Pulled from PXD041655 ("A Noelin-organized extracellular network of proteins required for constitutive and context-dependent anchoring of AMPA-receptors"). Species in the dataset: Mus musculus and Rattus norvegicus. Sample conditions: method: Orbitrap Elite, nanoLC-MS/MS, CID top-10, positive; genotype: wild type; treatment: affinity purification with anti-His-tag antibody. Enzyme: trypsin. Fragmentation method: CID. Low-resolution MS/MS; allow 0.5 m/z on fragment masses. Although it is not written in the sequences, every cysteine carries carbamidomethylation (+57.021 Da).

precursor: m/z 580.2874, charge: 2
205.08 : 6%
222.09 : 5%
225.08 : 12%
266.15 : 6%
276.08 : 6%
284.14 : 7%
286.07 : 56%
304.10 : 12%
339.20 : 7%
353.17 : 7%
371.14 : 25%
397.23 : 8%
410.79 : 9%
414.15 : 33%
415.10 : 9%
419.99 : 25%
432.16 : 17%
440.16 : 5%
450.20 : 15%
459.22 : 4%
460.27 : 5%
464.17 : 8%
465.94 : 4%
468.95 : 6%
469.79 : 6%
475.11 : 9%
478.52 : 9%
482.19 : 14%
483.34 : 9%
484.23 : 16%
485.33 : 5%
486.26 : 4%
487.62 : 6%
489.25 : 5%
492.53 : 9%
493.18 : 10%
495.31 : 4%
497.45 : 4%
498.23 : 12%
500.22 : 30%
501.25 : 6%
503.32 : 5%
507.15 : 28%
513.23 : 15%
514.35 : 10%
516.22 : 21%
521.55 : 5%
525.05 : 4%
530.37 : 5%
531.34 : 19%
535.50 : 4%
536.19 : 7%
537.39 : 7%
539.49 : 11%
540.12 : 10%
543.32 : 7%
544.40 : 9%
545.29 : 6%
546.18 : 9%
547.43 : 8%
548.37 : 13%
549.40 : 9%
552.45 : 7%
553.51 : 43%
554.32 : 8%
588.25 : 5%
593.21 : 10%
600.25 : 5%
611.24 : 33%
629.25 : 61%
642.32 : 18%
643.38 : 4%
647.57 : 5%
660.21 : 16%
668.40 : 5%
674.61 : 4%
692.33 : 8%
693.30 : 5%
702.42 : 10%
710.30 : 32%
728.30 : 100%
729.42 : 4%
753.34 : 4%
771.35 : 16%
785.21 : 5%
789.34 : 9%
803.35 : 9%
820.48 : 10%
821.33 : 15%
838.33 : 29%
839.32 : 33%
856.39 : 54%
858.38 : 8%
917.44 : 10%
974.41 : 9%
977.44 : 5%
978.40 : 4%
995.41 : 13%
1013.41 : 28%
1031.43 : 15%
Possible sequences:
* (fo)-FKQVEESHK (prob. 0.80)
* FK(fo)QVEESHK (prob. 0.05)
Organism: Mus musculus
Neutral mass: 1158.560 Da
Explained peaks under the best match: 276.08: a2; 284.14: y2; 286.07: b2-H2O; 304.10: b2; 353.17: y3-H2O; 371.14: y3; 414.15: b3-H2O; 432.16: b3; 482.19: y4-H2O; 500.22: y4; 501.25: y4 isotope; 513.23: b4-H2O; 531.34: b4; 629.25: y5; 642.32: b5-H2O; 660.21: b5; 728.30: y6; 729.42: y6 isotope; 771.35: b6-H2O; 789.34: b6; 838.33: y7-H2O; 839.32: y7-NH3; 856.39: y7; 858.38: b7-H2O; 995.41: b8-H2O; 1013.41: b8